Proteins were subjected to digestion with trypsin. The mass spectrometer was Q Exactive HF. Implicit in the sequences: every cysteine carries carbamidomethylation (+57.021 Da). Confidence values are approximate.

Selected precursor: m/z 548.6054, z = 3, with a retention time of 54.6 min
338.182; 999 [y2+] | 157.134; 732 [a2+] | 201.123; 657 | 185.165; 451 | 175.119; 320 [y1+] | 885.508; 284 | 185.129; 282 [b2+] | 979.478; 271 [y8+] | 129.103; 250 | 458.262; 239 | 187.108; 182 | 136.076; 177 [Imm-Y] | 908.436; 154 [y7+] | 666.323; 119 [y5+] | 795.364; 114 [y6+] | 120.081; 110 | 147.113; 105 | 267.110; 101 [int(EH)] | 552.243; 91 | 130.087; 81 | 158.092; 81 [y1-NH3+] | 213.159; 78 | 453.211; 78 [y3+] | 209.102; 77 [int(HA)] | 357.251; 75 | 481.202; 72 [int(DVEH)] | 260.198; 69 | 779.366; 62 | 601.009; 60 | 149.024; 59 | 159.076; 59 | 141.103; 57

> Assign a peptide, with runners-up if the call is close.
LADVEHAIENVDYR
Posterior probability: 0.99

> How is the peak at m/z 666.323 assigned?
m/z 666.323 is identified as y5+, representing the last 5 residues (NVDYR), charge 1+.